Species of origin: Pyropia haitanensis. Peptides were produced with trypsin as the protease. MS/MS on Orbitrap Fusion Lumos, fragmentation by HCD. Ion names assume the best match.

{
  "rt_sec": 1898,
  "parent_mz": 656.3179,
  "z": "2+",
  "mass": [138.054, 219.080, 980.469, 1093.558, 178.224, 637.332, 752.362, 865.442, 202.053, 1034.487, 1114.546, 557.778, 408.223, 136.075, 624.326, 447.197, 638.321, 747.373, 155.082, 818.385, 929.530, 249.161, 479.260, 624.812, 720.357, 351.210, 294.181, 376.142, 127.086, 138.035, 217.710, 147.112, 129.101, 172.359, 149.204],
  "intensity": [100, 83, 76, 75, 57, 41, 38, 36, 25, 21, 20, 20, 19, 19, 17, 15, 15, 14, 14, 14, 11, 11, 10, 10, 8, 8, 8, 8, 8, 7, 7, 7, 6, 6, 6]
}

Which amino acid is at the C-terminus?
Lysine, i.e. K.

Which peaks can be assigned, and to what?
147.11 (y(1)), 294.18 (y(2)), 408.22 (y(4)), 479.26 (y(5)), 637.33 (y(7)), 752.36 (y(8)), 865.44 (y(9)), 980.47 (y(10)), 1093.56 (y(11)), 219.08 (b(2)), 447.20 (b(4)), 129.10 (y(1)-H2O), 155.08 (b(2)-CH4SO)

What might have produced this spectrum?
AM(ox)IDLDGTAGGFK (99%)

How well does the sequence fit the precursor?
The error is +2.7 ppm, given a calculated m/z of 656.3161.